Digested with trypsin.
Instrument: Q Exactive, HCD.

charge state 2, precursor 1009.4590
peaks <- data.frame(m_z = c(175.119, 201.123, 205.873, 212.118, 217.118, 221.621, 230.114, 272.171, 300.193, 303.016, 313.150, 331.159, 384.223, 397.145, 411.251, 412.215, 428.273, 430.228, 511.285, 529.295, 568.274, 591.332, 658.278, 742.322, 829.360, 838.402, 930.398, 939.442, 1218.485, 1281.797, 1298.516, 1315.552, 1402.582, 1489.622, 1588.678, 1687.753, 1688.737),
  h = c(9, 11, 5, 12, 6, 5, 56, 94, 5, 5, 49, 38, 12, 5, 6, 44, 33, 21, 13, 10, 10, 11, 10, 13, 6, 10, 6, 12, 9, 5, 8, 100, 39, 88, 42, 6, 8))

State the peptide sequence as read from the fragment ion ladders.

Given a precursor m/z of 1009.4590 and a charge of 2+, the neutral mass equals 2016.903 Da.

Starting from water plus a proton (19.018), the y series reads from the C-terminus:
y1 175.119: +156.101 = R
y2 272.171: +97.052 = P
y3 428.273: +156.102 = R
y4 591.332: +163.059 = Y
y5 742.322: +150.990 = C(+47.98)
y6 829.360: +87.038 = S
y7 930.398: +101.038 = T
y9 1218.485: +288.087 = a mass that would fit C(+57.02) + Q
y10 1315.552: +97.067 = P
y11 1402.582: +87.030 = S
y12 1489.622: +87.040 = S
y13 1588.678: +99.056 = V
y14 1687.753: +99.075 = V
MH+ minus the last y ion: 330.16 = a gap, not read here

We read the b series from the N-terminus, starting from a proton (1.007):
b2 230.114: +229.107 = a mass that would fit Q + T
b3 331.159: +101.045 = T
b4 430.228: +99.069 = V
b5 529.295: +99.067 = V

Combined: (229.107 Da)TVVSSP(288.087 Da)TSC[+47.9847]YRPR. These steps give only the mass of each gap.

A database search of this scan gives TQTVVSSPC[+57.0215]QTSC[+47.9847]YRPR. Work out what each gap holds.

TQ weighs 229.106, for the gap of 229.107.
C[+57.0215]Q weighs 288.089, for the gap of 288.087.
The peptide's calculated mass is 2016.899 Da.

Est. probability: 90%
Ion assignments:
m/z 1315.552: y(10)+
m/z 272.171: y(2)+
m/z 1489.622: y(12)+
m/z 230.114: b(2)+
m/z 313.150: b(3)-H2O+
m/z 412.215: b(4)-H2O+
m/z 1588.678: y(13)+
m/z 1402.582: y(11)+
m/z 331.159: b(3)+
m/z 428.273: y(3)+
m/z 430.228: b(4)+
m/z 742.322: y(5)+
m/z 511.285: b(5)-H2O+
m/z 591.332: y(4)+
m/z 201.123: int TV
m/z 658.278: y(10)++
m/z 529.295: b(5)+
m/z 175.119: y(1)+
m/z 1218.485: y(9)+
m/z 1298.516: y(10)-NH3+
m/z 1687.753: y(14)+
m/z 829.360: y(6)+
m/z 930.398: y(7)+
m/z 411.251: y(3)-NH3+
m/z 300.193: int TVV